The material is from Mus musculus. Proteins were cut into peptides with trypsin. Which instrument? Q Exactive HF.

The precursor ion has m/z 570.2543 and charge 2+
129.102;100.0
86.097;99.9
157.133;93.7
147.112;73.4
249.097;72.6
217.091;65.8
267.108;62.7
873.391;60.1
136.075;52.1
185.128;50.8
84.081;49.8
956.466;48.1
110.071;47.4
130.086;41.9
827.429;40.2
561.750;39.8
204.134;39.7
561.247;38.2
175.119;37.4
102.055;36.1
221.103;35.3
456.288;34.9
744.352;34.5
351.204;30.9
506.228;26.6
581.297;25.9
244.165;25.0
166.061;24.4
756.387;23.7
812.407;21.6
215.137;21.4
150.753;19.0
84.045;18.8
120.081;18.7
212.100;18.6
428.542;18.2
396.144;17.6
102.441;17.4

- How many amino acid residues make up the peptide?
  Residues: 9.

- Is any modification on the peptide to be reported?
  Negative.

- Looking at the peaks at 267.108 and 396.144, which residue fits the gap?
  The match is glutamate (E): gap 129.036, residue mass 129.043.

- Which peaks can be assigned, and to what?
  147.112: y(1) +K, 204.134: y(2) +G, 351.204: y(3) +F, 581.297: y(5) +TE, 744.352: y(6) +Y, 873.391: y(7) +E, 267.108: b(2) +EH, 396.144: b(3) +E, 129.102: y(1)-H2O, 130.086: y(1)-NH3, 249.097: b(2)-H2O, 102.055: a(1), 561.247: precursor-H2O++, 561.750: precursor-NH3++, 84.045: imm E-H2O, 84.081: imm K-NH3, 110.071: imm H, 120.081: imm F, 136.075: imm Y

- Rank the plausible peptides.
  EHEYTEFGK
Match confidence: confident, 99%